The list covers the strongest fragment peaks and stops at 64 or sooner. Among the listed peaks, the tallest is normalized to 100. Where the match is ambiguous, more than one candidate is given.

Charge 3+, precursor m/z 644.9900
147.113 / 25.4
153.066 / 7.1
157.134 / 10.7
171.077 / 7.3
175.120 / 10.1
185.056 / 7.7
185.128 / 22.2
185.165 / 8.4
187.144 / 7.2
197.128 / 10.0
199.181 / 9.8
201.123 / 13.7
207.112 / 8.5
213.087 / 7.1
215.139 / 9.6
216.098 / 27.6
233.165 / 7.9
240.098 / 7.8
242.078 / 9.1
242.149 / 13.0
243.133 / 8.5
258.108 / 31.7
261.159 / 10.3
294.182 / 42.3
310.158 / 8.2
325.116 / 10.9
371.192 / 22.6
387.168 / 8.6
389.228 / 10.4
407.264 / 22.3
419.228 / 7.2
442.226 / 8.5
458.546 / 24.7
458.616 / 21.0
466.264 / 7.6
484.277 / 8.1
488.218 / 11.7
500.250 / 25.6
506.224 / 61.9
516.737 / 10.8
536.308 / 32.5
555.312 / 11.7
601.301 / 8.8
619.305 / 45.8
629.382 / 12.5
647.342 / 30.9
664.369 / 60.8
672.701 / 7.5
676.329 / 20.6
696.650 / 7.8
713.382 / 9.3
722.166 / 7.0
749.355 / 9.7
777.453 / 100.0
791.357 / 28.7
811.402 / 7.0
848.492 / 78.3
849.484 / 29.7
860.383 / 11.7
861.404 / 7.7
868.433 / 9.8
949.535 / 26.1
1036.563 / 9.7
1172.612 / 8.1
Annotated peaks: y1 (147.113), y2 (294.182), y3 (407.264), y4 (536.308), y5 (664.369), y6 (777.453), y6^2 (389.228), y7 (848.492), y8 (949.535), y9 (1036.563), y5-17 (647.342), y8-18^2 (466.264), int IQE (371.192), int TFIG (419.228), int IQEL (484.277)
Sequence: (carb)-M(ox)SSTFIGNSTAIQELFK
Probability correct: 90%
Mods: carbamylation on the N-terminus and oxidation on M1 | Molecular formula: C84H133N21O29S | Calculated mass: 1931.9299 Da | Mass error: +9.5 ppm | Protein match: Tubulin beta-3 chain (TUBB3, Q13509) | Order not fixed by the main ion series: M1-N8

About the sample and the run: organism=Homo sapiens. The digest was prepared with trypsin. Fragmented by HCD.